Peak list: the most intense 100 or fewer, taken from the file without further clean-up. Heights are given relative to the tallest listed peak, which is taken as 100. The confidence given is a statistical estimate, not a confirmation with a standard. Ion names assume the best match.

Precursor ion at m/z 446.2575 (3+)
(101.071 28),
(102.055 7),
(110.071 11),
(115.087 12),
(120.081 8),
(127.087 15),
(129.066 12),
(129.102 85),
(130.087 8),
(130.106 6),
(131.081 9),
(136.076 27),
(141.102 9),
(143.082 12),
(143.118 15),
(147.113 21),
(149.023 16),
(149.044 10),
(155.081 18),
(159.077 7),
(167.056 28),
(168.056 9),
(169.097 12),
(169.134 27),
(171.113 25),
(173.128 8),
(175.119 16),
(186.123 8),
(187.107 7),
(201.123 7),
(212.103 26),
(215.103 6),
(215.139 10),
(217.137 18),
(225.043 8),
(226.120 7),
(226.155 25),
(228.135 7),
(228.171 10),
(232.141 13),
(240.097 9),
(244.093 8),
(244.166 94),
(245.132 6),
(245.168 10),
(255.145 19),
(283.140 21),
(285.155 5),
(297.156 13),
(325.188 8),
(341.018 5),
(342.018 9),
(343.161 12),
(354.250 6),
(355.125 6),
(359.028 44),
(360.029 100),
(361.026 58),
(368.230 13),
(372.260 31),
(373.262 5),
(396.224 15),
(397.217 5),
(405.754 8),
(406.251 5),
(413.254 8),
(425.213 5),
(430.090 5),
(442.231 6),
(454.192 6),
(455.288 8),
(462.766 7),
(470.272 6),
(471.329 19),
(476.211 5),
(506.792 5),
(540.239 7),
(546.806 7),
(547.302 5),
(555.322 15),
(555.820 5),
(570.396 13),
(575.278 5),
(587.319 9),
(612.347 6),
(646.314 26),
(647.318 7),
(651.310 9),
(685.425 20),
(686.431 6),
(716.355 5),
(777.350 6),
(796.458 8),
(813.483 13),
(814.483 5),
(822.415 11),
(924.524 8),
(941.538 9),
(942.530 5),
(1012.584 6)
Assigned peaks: 147.113 (y1), 244.166 (y2), 372.260 (y3), 471.329 (y4), 570.396 (y5), 685.425 (y6), 813.483 (y7), 941.538 (y8), 1012.584 (y9), 506.792 (y9 2+), 555.322 (y10 2+), 612.347 (y12 2+), 171.113 (b2), 228.135 (b3), 325.188 (b4), 396.224 (b5), 129.102 (y1-H2O), 130.087 (y1-NH3), 226.155 (y2-H2O), 354.250 (y3-H2O), 796.458 (y7-NH3), 924.524 (y8-NH3), 462.766 (y8-NH3 2+), 546.806 (y10-NH3 2+), 587.319 (b12-NH3 2+), 143.118 (a2), 368.230 (a5), 212.103 (int(GGP)), 226.120 (int(GPA)), 283.140 (int(GGPA)), 297.156 (int(PAQ)), 343.161 (int(QDV)), 425.213 (int(PAQQ)), 442.231 (int(QDVV)), 540.239 (int(PAQQD)), 101.071 (imm(Q)), 130.106 (y1-H2O isotope), 245.168 (y2 isotope), 373.262 (y3 isotope), 555.820 (y10 2+ isotope), 686.431 (y6 isotope), 814.483 (y7 isotope)
Best candidate: LGGPAQQDVVKPK
Confidence: secure
Alternatives: nothing close
PTMs: none
Elemental formula: C59H101N17O18
Precursor error: -0.3 ppm
Bonds covered: 12 of 12
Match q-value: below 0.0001
Neutral mass: 1335.751 Da
Order not fixed by the main ion series: none

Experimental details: Origin (species): Drosophila melanogaster. Digest: trypsin. Fragmentation: HCD; instrument: Q Exactive.